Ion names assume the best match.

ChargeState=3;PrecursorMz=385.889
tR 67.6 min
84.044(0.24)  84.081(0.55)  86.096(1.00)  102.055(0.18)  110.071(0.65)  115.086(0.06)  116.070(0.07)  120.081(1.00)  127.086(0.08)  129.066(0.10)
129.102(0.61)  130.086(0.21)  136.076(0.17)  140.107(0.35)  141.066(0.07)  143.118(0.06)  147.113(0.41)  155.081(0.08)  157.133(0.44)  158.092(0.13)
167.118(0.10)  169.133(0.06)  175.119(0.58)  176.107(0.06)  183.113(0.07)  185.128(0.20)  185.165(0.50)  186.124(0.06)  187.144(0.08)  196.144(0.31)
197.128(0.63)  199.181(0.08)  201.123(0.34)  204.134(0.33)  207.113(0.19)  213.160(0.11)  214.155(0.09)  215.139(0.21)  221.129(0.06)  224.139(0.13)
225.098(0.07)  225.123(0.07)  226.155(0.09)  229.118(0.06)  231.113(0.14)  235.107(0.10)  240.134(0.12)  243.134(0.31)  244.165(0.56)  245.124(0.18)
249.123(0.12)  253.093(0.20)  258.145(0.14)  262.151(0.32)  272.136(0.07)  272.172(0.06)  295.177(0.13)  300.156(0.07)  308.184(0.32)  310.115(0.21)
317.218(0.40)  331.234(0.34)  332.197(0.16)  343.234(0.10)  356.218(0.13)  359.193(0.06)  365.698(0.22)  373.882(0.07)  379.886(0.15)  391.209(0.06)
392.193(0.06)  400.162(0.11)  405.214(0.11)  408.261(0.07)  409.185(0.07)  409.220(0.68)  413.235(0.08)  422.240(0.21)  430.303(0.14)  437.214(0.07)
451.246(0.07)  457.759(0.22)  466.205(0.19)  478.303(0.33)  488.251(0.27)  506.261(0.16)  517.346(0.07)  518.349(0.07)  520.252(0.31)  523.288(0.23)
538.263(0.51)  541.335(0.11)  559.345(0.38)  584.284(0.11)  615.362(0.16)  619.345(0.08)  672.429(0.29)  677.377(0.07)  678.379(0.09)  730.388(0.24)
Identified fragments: 84.044 [Imm-Q-NH3]; 84.081 [Imm-K-NH3]; 86.096 [Imm-L/I]; 110.071 [Imm-H]; 120.081 [Imm-F]; 129.102 [y1-H2O]; 130.086 [y1-NH3]; 147.113 [y1]; 214.155 [a2]; 224.139 [b2-H2O]; 225.123 [b2-NH3]; 295.177 [b3-H2O]; 300.156 [int(ALD)]; 308.184 [y4^2]; 331.234 [y2]; 365.698 [y5^2]; 379.886 [precursor-H2O^3]; 400.162 [int(DHF)]; 408.261 [b4-H2O]; 413.235 [y6-H2O^2]; 422.240 [y6^2]; 437.214 [int(ALDH)]; 457.759 [y7^2]; 478.303 [y3]; 523.288 [b5-H2O]; 584.284 [int(DHFK[Propionyl])]; 615.362 [y4]; 730.388 [y5]
Best match: QLALDHFK[Propionyl]K
Confidence in the match: probable, 90%
Next best: none in contention
Chemical formula: C54H86N14O14
Share of listed intensity explained: 38%
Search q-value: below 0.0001
From protein: Atlastin-3 (ATL3, Q6DD88)
Protein positions: 392-400
Protein's organism: Homo sapiens
Residues the ladder does not order: Q1-L2

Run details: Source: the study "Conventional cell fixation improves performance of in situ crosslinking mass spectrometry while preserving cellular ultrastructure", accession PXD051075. The study's record names Escherichia coli and Homo sapiens. Conditions of this sample: strain: A549; material: cells; treatment: 4% formaldehyde fixation; dose: 1 mM labeling reagent; time: 30 min labeling; medium: Ham's F-12K with 10% FBS. Cleavage enzyme: trypsin. MS instrument: Orbitrap Eclipse | fragmentation: HCD.